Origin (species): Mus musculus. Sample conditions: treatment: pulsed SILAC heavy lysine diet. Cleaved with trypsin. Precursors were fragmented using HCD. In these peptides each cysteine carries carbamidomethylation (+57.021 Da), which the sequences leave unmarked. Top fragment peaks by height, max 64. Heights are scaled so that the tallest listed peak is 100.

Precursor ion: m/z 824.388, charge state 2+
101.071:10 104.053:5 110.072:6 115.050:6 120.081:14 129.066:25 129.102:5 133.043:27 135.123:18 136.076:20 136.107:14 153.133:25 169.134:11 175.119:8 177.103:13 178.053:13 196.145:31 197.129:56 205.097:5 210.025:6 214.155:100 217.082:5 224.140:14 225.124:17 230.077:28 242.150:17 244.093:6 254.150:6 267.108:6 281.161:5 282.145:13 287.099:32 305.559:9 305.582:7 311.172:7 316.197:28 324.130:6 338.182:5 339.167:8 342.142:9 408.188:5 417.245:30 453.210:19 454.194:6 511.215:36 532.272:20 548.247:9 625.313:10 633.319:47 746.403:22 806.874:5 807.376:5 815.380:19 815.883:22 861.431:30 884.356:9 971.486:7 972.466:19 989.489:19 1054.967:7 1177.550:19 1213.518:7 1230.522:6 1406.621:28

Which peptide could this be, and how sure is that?
QIGGDGMQDITDTYK[Label:13C(6)] (confidence 99%)

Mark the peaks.
- 101.071: a1
- 104.053: M immonium
- 115.050: int GG
- 135.123: y1-H2O
- 136.076: Y immonium
- 136.107: y1-NH3
- 153.133: y1
- 214.155: a2
- 217.082: int TD
- 224.140: b2-H2O
- 225.124: b2-NH3
- 230.077: int GGD
- 242.150: b2
- 244.093: int QD
- 281.161: b3-H2O
- 282.145: b3-NH3
- 287.099: int GGDG
- 316.197: y2
- 338.182: b4-H2O
- 339.167: b4-NH3
- 417.245: y3
- 453.210: b5-H2O
- 454.194: b5-NH3
- 511.215: b6-NH3
- 532.272: y4
- 633.319: y5
- 746.403: y6
- 815.380: precursor-H2O^2
- 815.883: precursor-H2O^2 13C
- 861.431: y7
- 884.356: b9-H2O
- 971.486: y8-H2O
- 972.466: y8-NH3
- 989.489: y8
- 1177.550: y10
- 1213.518: b12-H2O
- 1406.621: y13

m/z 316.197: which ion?
That peak, m/z 316.197, is y2: the last 2 residues (YK), charge 1+.